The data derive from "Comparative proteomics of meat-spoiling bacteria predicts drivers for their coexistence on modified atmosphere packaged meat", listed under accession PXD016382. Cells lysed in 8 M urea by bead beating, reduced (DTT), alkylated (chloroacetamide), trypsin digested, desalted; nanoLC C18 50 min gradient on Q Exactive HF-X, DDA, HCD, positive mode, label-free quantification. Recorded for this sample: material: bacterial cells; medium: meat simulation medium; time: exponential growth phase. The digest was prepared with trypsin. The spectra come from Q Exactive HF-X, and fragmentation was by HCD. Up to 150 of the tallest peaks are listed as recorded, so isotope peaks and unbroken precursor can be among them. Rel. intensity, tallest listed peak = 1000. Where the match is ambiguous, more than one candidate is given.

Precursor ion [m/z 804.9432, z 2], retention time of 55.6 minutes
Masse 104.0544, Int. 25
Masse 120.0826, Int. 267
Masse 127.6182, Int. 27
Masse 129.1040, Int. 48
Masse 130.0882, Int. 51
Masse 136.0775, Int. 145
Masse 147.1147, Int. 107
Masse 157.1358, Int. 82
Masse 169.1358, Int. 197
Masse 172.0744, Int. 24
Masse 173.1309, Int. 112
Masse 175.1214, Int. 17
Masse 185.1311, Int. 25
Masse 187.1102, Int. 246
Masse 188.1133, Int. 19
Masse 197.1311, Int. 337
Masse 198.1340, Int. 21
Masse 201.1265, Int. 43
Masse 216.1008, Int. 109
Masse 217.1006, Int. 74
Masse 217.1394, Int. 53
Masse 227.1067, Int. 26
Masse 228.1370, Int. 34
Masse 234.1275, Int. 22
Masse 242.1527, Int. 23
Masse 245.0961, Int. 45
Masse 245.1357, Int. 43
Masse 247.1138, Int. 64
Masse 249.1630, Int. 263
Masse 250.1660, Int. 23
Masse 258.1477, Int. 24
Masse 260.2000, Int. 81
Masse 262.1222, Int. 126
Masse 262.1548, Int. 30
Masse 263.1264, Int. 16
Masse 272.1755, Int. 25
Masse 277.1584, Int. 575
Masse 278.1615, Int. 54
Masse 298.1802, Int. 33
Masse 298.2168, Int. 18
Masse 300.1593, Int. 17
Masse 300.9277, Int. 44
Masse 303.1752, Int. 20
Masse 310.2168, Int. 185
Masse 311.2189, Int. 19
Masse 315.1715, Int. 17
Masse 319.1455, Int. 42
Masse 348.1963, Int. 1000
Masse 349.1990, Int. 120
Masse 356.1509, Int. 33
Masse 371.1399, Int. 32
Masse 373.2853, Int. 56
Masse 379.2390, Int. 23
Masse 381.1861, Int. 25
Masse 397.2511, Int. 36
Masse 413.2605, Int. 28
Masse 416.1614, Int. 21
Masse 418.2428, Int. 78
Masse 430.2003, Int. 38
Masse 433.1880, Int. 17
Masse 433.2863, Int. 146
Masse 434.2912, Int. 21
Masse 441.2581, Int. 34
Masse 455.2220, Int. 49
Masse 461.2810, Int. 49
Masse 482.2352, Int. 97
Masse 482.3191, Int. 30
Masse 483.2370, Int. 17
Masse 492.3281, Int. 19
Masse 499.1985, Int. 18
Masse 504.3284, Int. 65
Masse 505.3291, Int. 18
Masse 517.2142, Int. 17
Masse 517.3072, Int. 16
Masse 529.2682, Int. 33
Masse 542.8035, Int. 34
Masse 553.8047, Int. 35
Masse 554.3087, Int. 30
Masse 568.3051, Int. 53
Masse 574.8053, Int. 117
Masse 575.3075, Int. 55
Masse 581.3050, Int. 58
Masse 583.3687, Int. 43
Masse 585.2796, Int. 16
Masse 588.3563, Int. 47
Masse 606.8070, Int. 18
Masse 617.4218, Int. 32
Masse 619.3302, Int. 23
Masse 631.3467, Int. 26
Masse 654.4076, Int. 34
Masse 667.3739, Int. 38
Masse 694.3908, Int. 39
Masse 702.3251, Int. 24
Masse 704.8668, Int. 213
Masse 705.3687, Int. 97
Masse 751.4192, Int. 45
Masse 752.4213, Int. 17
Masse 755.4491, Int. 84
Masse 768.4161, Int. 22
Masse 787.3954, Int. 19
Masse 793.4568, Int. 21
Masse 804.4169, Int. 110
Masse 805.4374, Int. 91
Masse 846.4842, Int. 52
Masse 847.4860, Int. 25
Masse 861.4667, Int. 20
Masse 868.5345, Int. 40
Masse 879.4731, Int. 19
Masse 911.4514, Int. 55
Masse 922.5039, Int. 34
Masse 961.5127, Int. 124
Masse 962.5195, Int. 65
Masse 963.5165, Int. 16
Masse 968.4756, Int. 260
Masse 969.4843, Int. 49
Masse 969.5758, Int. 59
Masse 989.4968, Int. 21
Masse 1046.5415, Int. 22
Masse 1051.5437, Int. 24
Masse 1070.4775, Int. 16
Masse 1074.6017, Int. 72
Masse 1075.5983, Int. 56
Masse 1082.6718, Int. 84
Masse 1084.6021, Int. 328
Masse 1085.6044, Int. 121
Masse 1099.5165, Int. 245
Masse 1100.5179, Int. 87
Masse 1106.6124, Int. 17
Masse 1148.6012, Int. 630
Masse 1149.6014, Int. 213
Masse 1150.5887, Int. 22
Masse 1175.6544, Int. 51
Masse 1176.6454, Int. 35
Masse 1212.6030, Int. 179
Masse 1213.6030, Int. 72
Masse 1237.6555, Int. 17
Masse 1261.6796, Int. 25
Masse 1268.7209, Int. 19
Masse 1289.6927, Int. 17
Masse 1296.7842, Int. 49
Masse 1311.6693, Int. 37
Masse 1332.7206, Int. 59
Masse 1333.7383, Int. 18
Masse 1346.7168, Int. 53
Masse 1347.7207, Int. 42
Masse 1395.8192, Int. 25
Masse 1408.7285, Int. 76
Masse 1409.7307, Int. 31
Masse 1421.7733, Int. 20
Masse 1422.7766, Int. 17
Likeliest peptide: YLAIPEEVLVTSM(ox)K
Confidence: very high
Theoretical neutral mass: 1607.8480 Da
Precursor error: +14.8 ppm
Explained intensity: 43%
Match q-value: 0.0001
Protein match: Glycine--tRNA ligase beta subunit (glyS, A0AAW8RCC2)
Protein positions: 265-278
Organism: Carnobacterium divergens
Residues the ladder does not order: Y1-L2, S12-M13
Peaks accounted for:
* 147.1147 = y1
* 381.1861 = y3
* 482.2352 = y4
* 581.3050 = y5
* 694.3908 = y6
* 793.4568 = y7
* 922.5039 = y8
* 1051.5437 = y9
* 1148.6012 = y10
* 574.8053 = y10++
* 1261.6796 = y11
* 631.3467 = y11++
* 1332.7206 = y12
* 277.1584 = b2
* 348.1963 = b3
* 461.2810 = b4
* 129.1040 = y1-H2O
* 130.0882 = y1-NH3
* 517.3072 = y5-CH4SO
* 1084.6021 = y10-CH4SO
* 542.8035 = y10-CH4SO++
* 1268.7209 = y12-CH4SO
* 249.1630 = a2
* 433.2863 = a4
* 298.2168 = internal-LAI
* 356.1509 = internal-PEE
* 455.2220 = internal-PEEV
* 568.3051 = internal-PEEVL
* 667.3739 = internal-PEEVLV
* 104.0544 = immonium M
* 136.0775 = immonium Y
* 250.1660 = a2 M+1
* 278.1615 = b2 M+1
* 349.1990 = b3 M+1
* 434.2912 = a4 M+1
* 483.2370 = y4 M+1
* 575.3075 = y10++ M+1
* 1085.6044 = y10-CH4SO M+1
* 1149.6014 = y10 M+1
Another precursor seems to contribute: SIPVIMGC(cam)YGIGVSR (2+, m/z 804.93): y1 175.1214, b2 201.1265, y2 262.1548, b3 298.1802, b4 397.2511, y4 418.2428, y6 588.3563, y7 751.4192, y8 911.4514, y9 968.4756, y10 1099.5165, y11 1212.6030, y12 1311.6693, y13 1408.7285